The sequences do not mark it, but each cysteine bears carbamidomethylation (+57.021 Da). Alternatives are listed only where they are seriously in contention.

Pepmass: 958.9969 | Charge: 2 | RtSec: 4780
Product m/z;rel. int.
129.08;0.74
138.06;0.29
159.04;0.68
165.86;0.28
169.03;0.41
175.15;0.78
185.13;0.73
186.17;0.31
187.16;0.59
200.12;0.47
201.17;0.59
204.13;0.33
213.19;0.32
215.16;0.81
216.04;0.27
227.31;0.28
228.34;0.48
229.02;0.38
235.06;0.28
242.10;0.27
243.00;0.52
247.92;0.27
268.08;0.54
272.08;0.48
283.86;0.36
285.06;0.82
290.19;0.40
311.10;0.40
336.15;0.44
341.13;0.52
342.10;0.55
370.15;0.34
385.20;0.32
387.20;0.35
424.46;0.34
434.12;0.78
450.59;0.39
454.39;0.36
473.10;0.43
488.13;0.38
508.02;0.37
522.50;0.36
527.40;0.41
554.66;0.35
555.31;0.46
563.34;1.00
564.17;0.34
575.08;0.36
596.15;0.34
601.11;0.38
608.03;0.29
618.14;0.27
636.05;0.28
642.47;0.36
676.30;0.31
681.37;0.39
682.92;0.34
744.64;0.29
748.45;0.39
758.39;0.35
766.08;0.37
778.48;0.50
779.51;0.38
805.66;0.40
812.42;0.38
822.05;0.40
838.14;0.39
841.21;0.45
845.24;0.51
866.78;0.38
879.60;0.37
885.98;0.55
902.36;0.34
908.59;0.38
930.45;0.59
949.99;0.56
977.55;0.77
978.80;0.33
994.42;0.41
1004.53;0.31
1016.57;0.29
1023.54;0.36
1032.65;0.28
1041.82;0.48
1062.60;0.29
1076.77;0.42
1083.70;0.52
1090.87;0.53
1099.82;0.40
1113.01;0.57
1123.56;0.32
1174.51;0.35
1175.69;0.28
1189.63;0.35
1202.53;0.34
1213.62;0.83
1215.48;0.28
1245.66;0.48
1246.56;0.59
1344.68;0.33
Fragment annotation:
175.15 y(1) +R
563.34 y(5)
977.55 y(9)
1213.62 y(11) +HV
766.08 y(14) 2+ +FGI
838.14 y(16) 2+ +SG
387.20 b(4)
215.16 a(2)
949.99 precursor-H2O 2+
564.17 y(5) isotope
Suggested sequence: EISGFGIHVTAIEPGSFR (98%)
Modifications: none | Formula: C87H133N23O26 | Monoisotopic mass: 1915.9792 Da | Error: +0.0 ppm | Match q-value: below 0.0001 | From protein: Short chain dehydrogenase (MSMEG_3426, A0QXU2) | Residues: 164-181 | Protein's organism: Mycolicibacterium smegmatis | Precursor neutral mass: 1915.979 Da

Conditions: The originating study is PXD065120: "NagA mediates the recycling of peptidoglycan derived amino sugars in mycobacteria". The analysed material came from Mycolicibacterium smegmatis. Experimental condition: material: whole cells; medium: Middlebrook 7H9; time: mid-exponential phase (OD600 0.8); genotype: nagA deletion mutant. Cleavage enzyme: trypsin. Measured on Orbitrap Fusion. Fragment m/z values are accurate only to about 0.5.